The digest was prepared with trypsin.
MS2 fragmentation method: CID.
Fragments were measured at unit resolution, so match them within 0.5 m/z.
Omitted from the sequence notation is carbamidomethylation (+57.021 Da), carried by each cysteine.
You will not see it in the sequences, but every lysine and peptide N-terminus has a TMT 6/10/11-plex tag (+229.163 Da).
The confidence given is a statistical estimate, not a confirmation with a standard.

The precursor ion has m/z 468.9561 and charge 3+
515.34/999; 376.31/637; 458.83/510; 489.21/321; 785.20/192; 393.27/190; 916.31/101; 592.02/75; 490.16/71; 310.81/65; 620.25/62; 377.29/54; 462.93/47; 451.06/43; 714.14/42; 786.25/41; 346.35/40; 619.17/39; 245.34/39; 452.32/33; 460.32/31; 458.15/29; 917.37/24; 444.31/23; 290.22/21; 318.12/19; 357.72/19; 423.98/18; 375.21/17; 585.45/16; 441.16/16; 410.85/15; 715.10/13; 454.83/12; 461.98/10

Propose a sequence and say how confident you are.
ELIEAMLK
Estimated probability: 0.99
Could also be: n/a

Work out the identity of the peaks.
515.34: b7++
376.31: y1+
458.83: b6++
489.21: y2+
785.20: b5+
393.27: b5++
916.31: b6+
490.16: y2+ 13C
310.81: y3++
620.25: y3+
377.29: y1+ 13C
462.93: prec-H2O+++
714.14: b4+
786.25: b5+ 13C
346.35: y4++
458.15: y6-H2O++
917.37: b6+ 13C
715.10: b4+ 13C

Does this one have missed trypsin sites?
Missed cleavages: none.